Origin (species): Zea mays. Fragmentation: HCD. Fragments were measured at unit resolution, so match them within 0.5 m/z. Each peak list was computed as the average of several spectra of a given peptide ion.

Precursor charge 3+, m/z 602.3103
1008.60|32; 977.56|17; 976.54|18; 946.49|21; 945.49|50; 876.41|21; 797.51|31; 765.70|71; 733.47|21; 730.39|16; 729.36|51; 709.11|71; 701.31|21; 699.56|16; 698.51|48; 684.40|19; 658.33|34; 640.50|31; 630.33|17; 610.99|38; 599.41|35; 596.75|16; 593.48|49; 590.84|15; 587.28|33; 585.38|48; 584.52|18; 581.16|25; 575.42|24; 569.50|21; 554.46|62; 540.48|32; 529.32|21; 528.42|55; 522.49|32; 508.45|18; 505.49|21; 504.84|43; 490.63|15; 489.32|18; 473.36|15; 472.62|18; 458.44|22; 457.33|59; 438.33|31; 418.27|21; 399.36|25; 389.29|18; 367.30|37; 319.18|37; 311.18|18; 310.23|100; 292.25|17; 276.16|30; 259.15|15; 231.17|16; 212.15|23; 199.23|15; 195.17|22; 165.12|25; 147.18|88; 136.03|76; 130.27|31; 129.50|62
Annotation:
mz,ion
147.18,y_1
310.23,y_2
367.30,y_3
438.33,y_4
585.38,y_5
698.51,y_6
797.51,y_7
1008.60,y_9
640.50,y_11 2+
709.11,y_12 2+
765.70,y_13 2+
276.16,b_2
389.29,b_3
554.46,b_9 2+
610.99,b_10 2+
684.40,b_11 2+
292.25,y_2-H2O
259.15,b_2-NH3
399.36,y_7 2+ or b_6 2+
504.84,y_9 2+ or b_8 2+
596.75,prec-H2O 3+
136.03,imm(Y)
699.56,y_6 isotope
Peptide: M(ox)QLHRDPNVLFAGYK (confidence 99%)
Modifications: oxidation on M1
Share of listed intensity explained: 47%
Order not fixed by the main ion series: M1-Q2, R5-D6, P7-N8